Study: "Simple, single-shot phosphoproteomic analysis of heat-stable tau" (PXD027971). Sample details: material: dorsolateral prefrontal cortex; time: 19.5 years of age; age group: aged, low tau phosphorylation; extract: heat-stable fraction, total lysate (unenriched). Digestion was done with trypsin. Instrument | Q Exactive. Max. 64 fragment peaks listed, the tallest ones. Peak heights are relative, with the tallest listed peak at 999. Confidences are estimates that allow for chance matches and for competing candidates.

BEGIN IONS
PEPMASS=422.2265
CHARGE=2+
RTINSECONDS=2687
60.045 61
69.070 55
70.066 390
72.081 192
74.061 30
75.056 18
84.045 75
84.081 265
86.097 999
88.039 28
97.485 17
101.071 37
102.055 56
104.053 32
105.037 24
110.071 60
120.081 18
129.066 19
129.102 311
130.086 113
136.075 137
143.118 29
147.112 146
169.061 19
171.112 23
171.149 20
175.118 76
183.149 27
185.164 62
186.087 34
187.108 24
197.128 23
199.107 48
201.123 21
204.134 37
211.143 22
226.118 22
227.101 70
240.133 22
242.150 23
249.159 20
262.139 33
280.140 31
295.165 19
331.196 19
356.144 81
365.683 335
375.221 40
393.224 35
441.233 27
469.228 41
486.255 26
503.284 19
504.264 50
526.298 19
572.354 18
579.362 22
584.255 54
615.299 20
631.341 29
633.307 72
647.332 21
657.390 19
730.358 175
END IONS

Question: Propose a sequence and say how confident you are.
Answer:
* IPEEIDK (confidence 99%)

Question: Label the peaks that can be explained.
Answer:
* 147.112 = y1
* 262.139 = y2
* 375.221 = y3
* 504.264 = y4
* 633.307 = y5
* 730.358 = y6
* 365.683 = y6++
* 211.143 = b2
* 469.228 = b4
* 129.102 = y1-H2O
* 130.086 = y1-NH3
* 486.255 = y4-H2O
* 615.299 = y5-H2O
* 183.149 = a2
* 441.233 = a4
* 199.107 = internal PE-CO
* 227.101 = internal PE
* 356.144 = internal PEE
* 584.255 = internal PEEID
* 70.066 = Imm-P
* 84.045 = Imm-E-H2O
* 84.081 = Imm-K-NH3
* 86.097 = Imm-L/I
* 88.039 = Imm-D
* 102.055 = Imm-E

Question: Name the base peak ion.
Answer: It is Imm-L/I at m/z 86.097: the immonium ion of leucine or isoleucine.

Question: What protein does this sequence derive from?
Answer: Microtubule associated protein 1A (MAP1A, F6VXP6, Macaca mulatta), residues 1678 to 1684; it is shared, with other genes numbering 1.